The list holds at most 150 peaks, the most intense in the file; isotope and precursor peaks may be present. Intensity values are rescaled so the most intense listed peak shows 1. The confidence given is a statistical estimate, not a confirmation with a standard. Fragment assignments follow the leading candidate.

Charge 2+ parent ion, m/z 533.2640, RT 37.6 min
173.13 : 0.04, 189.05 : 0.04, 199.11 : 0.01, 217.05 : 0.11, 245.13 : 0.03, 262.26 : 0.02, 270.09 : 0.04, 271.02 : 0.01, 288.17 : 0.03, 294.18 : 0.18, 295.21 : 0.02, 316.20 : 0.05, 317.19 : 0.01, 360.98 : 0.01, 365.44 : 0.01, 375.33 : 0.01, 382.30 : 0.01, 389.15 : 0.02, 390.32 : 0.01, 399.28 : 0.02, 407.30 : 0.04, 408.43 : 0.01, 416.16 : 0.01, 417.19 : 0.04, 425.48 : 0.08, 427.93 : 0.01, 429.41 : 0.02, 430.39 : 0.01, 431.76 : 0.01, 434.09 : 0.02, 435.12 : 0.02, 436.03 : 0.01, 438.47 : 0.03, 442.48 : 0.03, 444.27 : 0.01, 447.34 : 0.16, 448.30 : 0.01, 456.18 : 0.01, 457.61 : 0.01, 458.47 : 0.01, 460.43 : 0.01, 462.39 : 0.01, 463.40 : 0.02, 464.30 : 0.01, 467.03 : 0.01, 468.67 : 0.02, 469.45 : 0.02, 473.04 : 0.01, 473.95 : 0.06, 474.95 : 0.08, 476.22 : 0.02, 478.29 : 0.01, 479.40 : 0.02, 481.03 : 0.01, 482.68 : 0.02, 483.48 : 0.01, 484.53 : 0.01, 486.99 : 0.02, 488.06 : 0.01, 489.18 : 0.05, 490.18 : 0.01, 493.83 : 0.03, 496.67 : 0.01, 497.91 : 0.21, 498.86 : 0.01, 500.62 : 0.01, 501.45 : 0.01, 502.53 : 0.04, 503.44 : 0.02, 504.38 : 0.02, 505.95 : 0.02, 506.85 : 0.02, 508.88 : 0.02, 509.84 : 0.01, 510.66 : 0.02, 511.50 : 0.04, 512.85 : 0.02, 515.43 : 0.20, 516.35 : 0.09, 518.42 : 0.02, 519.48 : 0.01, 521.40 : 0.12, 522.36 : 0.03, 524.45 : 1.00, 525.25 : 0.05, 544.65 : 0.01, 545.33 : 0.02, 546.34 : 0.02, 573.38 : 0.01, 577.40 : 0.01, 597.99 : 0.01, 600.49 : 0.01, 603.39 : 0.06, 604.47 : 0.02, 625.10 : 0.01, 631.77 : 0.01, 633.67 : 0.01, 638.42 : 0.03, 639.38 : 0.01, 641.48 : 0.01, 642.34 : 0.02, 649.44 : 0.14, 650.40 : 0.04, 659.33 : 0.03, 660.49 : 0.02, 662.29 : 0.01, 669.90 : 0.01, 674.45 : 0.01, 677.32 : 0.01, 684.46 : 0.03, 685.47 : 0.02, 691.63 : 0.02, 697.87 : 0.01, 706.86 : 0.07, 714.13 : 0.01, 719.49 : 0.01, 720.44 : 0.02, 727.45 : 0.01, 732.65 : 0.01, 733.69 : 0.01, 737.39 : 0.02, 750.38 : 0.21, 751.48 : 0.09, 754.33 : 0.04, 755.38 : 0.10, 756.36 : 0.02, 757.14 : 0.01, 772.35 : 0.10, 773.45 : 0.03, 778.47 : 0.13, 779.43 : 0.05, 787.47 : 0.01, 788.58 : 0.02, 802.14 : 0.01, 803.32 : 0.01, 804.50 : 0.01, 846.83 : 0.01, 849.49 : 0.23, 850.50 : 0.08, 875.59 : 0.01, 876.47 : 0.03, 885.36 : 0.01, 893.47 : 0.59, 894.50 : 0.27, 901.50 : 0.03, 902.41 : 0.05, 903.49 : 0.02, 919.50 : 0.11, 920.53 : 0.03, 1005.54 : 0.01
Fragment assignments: 294.18 (y2), 407.30 (y3), 521.40 (y4), 649.44 (y5), 778.47 (y6), 893.47 (y7), 447.34 (y7++), 497.91 (y8++), 173.13 (b2), 288.17 (b3), 417.19 (b4), 659.33 (b6), 772.35 (b7), 919.50 (b8), 504.38 (y4-NH3), 876.47 (y7-NH3), 270.09 (b3-H2O), 399.28 (b4-H2O), 642.34 (b6-NH3), 754.33 (b7-H2O), 755.38 (b7-NH3), 901.50 (b8-H2O), 902.41 (b8-NH3), 524.45 (p-H2O++), 408.43 (y3 13C), 522.36 (y4 13C), 650.40 (y5 13C), 660.49 (b6 13C), 756.36 (b7-NH3 13C), 773.45 (b7 13C), 779.43 (y6 13C), 894.50 (y7 13C), 903.49 (b8-NH3 13C), 920.53 (b8 13C)
Call: ATDEQNLFK
Confidence: 0.99
Monoisotopic mass: 1064.5138 Da
Intensity explained: 56%
Backbone bonds with an ion: 8 of 8
Order taken from the database: none

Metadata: organism=Clostridioides difficile 050-P50-2011. The proteins were cleaved with trypsin. Instrument used: LTQ Orbitrap Elite. Fragmentation used: CID. Fragments were measured at unit resolution, so match them within 0.5 m/z.